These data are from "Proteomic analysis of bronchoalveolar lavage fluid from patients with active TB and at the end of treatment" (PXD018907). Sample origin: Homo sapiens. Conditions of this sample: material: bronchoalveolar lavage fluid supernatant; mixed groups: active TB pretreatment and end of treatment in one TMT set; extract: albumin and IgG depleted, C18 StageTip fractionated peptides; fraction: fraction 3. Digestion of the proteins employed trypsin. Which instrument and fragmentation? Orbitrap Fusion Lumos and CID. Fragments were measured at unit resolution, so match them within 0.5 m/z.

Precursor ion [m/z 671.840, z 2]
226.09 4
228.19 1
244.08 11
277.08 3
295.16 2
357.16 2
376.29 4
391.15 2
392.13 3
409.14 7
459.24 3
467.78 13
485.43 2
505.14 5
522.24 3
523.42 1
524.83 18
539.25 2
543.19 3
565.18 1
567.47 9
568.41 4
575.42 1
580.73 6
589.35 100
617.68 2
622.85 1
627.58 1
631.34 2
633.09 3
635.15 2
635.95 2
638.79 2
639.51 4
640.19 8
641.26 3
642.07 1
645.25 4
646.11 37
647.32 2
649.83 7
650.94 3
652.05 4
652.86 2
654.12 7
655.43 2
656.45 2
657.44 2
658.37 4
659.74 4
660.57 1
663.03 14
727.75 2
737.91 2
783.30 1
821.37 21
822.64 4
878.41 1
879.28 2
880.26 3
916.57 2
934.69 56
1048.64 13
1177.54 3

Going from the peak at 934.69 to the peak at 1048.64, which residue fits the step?
The gap comes to 113.95. The residue that fits is asparagine (N), residue mass 114.04.

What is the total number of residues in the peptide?
9 residues.

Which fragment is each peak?
277.08: y2-H2O | 295.16: y2 | 391.15: y3-H2O | 392.13: y3-NH3 | 409.14: y3 | 505.14: y4-NH3 | 522.24: y4 | 543.19: b3 | 658.37: b4 | 663.03: prec-H2O++ | 821.37: b5 | 934.69: b6 | 1048.64: b7 | 1177.54: b8

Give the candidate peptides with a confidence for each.
[TMT6plex]-AIEDYINEF (99%)